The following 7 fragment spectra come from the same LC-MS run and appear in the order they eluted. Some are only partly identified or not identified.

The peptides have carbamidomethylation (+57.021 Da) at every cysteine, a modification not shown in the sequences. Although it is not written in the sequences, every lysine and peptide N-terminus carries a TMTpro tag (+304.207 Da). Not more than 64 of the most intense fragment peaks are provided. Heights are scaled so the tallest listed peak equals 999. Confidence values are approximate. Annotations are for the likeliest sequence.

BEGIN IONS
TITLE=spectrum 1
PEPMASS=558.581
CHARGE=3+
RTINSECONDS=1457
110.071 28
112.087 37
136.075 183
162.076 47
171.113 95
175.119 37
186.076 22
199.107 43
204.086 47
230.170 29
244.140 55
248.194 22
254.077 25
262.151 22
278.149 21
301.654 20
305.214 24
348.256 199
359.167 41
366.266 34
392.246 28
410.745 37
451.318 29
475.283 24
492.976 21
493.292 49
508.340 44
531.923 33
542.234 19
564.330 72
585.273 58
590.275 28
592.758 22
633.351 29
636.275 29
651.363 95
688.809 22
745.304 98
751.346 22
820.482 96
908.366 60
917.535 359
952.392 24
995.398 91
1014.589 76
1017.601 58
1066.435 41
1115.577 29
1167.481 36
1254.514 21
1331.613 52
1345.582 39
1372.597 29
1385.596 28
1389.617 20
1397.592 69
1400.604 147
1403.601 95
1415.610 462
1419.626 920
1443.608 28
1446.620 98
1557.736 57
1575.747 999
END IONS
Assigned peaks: y1+ +R at 175.119 | b1+ +S at 392.246 | b2+ +T at 493.292 | b3+ +A at 564.330 | b4+ +S at 651.363 | y2-H3PO4+ at 244.140 | y3-H3PO4+ at 359.167 | y5-H3PO4++ at 301.654 | y9-H3PO4++ at 542.234 | y10-H3PO4++ at 592.758 | b2-H2O+ at 475.283 | b4-H2O+ at 633.351 | immonium R-NH3 at 112.087 | immonium Y at 136.075 | intact tag at 305.214
Call: STASYCSRDS[Phospho]R (0.75) or STASYCS[Phospho]RDSR (0.15)
The doubt is over which residue is modified.

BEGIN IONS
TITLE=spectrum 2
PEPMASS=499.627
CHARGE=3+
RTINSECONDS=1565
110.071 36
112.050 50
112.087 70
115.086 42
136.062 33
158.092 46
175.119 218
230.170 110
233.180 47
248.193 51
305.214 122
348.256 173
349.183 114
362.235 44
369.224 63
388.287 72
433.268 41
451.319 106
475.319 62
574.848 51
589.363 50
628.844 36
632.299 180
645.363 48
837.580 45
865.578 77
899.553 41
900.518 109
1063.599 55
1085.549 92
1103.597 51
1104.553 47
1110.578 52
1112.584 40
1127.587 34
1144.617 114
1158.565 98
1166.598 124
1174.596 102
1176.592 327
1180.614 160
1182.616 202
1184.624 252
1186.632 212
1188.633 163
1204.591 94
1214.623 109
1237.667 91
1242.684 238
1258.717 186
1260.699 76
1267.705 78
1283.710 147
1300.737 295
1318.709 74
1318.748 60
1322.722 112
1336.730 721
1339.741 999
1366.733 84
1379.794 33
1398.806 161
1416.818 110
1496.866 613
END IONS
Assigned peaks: y1+ +R at 175.119 | y3+ +SS at 349.183 | y6+ +PGE at 632.299 | b1+ +Q at 433.268 | b2+ +K at 865.578 | b5++ +PGE at 574.848 | y1-NH3+ at 158.092 | a2+ at 837.580 | precursor+ at 1496.866 | immonium R-NH3 at 112.087 | intact tag at 305.214
Call: QKPGESSR (0.90)

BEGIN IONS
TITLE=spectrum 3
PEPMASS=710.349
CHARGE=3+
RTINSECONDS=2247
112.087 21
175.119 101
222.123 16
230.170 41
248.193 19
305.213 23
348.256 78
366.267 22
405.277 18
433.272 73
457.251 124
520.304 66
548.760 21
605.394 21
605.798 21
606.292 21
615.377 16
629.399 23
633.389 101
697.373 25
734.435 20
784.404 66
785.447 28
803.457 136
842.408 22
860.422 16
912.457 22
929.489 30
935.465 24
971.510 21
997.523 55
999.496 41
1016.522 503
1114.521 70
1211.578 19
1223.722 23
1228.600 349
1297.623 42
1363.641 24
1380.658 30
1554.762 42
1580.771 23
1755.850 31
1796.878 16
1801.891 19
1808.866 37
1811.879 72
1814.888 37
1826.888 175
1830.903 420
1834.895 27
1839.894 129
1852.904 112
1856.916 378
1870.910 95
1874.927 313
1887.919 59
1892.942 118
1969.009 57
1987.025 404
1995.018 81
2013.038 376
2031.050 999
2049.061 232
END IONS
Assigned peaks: y1+ +R at 175.119 | y4+ +PAN at 457.251 | y8+ at 929.489 | y9+ +S at 1016.522 | y11+ +PD at 1228.600 | b1+ +Q at 433.272 | b2+ +S at 520.304 | b3+ +L at 633.389 | b4+ +T at 734.435 | y6-NH3+ at 697.373 | y7-NH3+ at 784.404 | y8-NH3+ at 912.457 | y9-NH3+ at 999.496 | y10-NH3+ at 1114.521 | y11-NH3+ at 1211.578 | y11-H2O++ at 605.798 | y11-NH3++ at 606.292 | y12-H3PO4+ at 1297.623 | b3-H2O+ at 615.377 | b5-H3PO4+ at 803.457 | a1+ at 405.277 | a3+ at 605.394 | immonium R-NH3 at 112.087 | intact tag at 305.213
Call: QSLTS[Phospho]PDSQSTRPANR (0.99)

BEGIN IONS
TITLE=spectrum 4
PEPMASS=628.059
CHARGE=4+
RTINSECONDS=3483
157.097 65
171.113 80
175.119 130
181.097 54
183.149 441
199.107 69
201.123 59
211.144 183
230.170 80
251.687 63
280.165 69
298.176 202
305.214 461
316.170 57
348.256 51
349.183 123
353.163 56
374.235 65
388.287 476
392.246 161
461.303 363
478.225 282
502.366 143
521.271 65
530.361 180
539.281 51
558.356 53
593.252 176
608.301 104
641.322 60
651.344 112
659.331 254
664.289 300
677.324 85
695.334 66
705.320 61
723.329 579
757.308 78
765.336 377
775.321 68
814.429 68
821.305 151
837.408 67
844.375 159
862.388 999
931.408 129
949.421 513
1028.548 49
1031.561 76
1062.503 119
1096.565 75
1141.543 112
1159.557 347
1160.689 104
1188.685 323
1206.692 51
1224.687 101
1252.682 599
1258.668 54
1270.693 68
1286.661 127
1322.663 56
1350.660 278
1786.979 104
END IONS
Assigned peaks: y1+ +R at 175.119 | y3+ +SS at 349.183 | y4+ +E at 478.225 | y5+ +D at 593.252 | y6+ +A at 664.289 | y7+ +T at 765.336 | y8+ +P at 862.388 | y9+ +S at 949.421 | y10+ +L at 1062.503 | y11+ +P at 1159.557 | b1+ +S at 392.246 | b2+ +M[Oxidation] at 539.281 | b4+ +S[Phospho]D at 821.305 | b6+ +PK at 1350.660 | y8-H2O+ at 844.375 | y9-H2O+ at 931.408 | y11-H2O+ at 1141.543 | b2-H2O+ at 521.271 | b3-H3PO4+ at 608.301 | b4-H3PO4+ at 723.329 | b4-CH4SO+ at 757.308 | b6-H3PO4+ at 1252.682 | b6-CH4SO+ at 1286.661 | a6+ at 1322.663 | internal PT-CO at 171.113 | internal PT-H2O at 181.097 | internal PL-CO at 183.149 | internal PT at 199.107 | internal LS at 201.123 | internal PL at 211.144 | internal PLS-H2O at 280.165 | internal PLS at 298.176 | internal PK-CO at 502.366 | internal PK at 530.361 | intact tag at 305.214
Call: SM[Oxidation]S[Phospho]DPKPLSPTADESSR (0.99)

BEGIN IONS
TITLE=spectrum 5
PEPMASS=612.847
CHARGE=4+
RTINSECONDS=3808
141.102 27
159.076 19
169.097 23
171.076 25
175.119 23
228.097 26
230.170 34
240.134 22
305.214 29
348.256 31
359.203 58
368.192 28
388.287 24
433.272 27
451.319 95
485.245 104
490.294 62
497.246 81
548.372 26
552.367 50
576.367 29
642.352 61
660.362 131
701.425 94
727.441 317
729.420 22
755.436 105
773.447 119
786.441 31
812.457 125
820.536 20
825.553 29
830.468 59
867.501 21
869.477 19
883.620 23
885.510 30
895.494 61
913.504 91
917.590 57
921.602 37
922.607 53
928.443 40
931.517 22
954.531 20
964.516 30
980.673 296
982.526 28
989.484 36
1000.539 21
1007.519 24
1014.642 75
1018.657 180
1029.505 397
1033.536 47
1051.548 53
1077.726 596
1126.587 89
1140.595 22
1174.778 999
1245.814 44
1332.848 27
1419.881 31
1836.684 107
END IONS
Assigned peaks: y1+ +K at 451.319 | y2+ +K at 883.620 | y3+ +P at 980.673 | y4+ +P at 1077.726 | y5+ +P at 1174.778 | y6+ +A at 1245.814 | y7+ +S at 1332.848 | y8+ +S at 1419.881 | b2+ +GA at 433.272 | b3+ +G at 490.294 | b7+ at 928.443 | b5-H3PO4+ at 660.362 | b6-H3PO4+ at 773.447 | b7-H3PO4+ at 830.468 | b8-H3PO4+ at 931.517 | internal AP-CO at 141.102 | internal GT at 159.076 | internal AP at 169.097 | intact tag at 305.214
Call: GAGTS[Phospho]LGTSSAPPPKK (0.65) or GAGT[Phospho]SLGTSSAPPPKK (0.35)
The doubt is over which residue is modified.

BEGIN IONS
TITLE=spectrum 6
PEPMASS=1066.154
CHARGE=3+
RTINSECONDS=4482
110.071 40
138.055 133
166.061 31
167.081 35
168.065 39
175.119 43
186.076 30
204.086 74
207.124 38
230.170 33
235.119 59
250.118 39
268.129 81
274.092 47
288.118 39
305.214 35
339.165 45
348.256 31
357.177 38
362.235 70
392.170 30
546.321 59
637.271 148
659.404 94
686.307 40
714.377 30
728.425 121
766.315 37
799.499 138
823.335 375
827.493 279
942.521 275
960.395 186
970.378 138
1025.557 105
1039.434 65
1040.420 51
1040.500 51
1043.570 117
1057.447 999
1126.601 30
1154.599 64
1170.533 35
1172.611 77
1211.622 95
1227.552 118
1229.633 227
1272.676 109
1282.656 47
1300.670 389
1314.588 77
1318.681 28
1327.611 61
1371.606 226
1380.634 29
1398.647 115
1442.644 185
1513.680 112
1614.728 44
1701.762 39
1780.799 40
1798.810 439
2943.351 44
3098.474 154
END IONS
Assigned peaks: y1+ +R at 175.119 | y3+ +GC at 392.170 | y6+ +GST at 637.271 | y7+ +E at 766.315 | y8+ +G at 823.335 | y9+ +H at 960.395 | y10+ +P at 1057.447 | y11+ +L at 1170.533 | y12+ +G at 1227.552 | y13+ +S at 1314.588 | y14+ +G at 1371.606 | y14++ at 686.307 | y15+ +A at 1442.644 | y16+ +A at 1513.680 | y17+ +T at 1614.728 | y18+ +S at 1701.762 | y19+ +P at 1798.810 | b1+ +G at 362.235 | b3+ +PS at 546.321 | b4+ +L at 659.404 | b7+ +S[Phospho]VD at 1040.500 | b10+ +TEG at 1327.611 | b11+ +A at 1398.647 | y10-H2O+ at 1039.434 | y10-NH3+ at 1040.420 | y19-H2O+ at 1780.799 | b5-H3PO4+ at 728.425 | b6-H3PO4+ at 827.493 | b7-H3PO4+ at 942.521 | b8-H3PO4+ at 1043.570 | b9-H3PO4+ at 1172.611 | b10-H3PO4+ at 1229.633 | b11-H3PO4+ at 1300.670 | b11-H2O+ at 1380.634 | internal PH-CO at 207.124 | internal PH at 235.119 | internal TEG at 288.118 | internal APST at 357.177 | immonium H at 110.071 | intact tag at 305.214
Call: GPSLS[Phospho]VDTEGAPSTAAGSGLPHGEGSTGCR (0.99)

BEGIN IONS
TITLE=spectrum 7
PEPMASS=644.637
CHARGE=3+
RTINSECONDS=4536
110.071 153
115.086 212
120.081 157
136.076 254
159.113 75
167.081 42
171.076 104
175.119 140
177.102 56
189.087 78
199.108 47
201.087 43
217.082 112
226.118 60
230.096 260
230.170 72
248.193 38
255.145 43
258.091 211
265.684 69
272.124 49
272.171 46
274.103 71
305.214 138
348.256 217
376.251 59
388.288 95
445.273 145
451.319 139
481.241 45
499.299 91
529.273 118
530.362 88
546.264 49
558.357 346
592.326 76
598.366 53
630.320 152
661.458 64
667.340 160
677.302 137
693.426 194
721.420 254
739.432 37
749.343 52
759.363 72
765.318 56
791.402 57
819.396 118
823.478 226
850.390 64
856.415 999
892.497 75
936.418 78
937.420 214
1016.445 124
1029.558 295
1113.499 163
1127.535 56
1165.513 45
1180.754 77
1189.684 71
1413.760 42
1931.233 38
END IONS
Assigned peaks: y1+ +R at 175.119 | y4+ +PQE at 529.273 | y5+ +T at 630.320 | y6+ +E at 759.363 | y7+ +P at 856.415 | y8+ +C at 1016.445 | y9+ +P at 1113.499 | b1+ +A at 376.251 | b4+ +S[Phospho]LY at 819.396 | b2-H3PO4+ at 445.273 | b3-H3PO4+ at 558.357 | b4-H3PO4+ at 721.420 | a1+ at 348.256 | a4+ at 791.402 | immonium Y at 136.076 | intact tag at 305.214
Call: AS[Phospho]LYPCPETPQER (0.99)

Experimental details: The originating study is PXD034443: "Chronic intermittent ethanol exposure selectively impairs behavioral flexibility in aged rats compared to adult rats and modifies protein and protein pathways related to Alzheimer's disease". Source species: Rattus norvegicus. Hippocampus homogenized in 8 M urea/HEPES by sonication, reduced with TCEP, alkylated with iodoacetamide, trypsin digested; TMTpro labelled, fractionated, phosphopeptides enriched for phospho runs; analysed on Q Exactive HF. Sample conditions: material: hippocampus; time: aged (70 weeks old at start); extract: phosphopeptide enrichment; tmt mix: ethanol gavage and water gavage rats; fraction: 5. Digestion of the proteins employed trypsin. Instrument of acquisition: Q Exactive HF.